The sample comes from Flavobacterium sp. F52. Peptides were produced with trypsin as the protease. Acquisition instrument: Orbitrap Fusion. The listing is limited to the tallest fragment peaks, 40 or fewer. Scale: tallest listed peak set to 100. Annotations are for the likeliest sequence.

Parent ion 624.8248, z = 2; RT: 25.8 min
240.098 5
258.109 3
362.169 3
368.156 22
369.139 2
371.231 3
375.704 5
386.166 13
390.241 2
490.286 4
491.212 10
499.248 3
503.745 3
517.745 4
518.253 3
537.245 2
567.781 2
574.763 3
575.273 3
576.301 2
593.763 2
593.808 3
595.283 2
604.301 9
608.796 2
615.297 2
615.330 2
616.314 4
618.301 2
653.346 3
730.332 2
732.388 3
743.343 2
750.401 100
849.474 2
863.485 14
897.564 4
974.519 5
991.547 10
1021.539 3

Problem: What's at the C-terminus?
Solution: K, lysine.

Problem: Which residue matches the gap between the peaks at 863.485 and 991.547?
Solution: The gap amounts to 128.062; the matching residue is glutamine (Q) at residue mass 128.059.

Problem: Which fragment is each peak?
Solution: y4 = 490.286 | y5 = 653.346 | y6 = 750.401 | y6++ = 375.704 | y7 = 863.485 | y8 = 991.547 | b2 = 258.109 | b3 = 386.166 | b4 = 499.248 | y3-H2O = 371.231 | y6-H2O = 732.388 | y8-NH3 = 974.519 | b2-H2O = 240.098 | b3-H2O = 368.156 | b3-NH3 = 369.139 | parent-NH3++ = 616.314 | int PYT = 362.169 | int PYTE = 491.212

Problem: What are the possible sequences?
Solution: EQQIPYTEIK
Conf.: 99%

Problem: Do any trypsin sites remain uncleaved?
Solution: No.

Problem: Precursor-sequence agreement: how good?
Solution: Referenced to the computed m/z of 624.8272, the error is -3.8 ppm.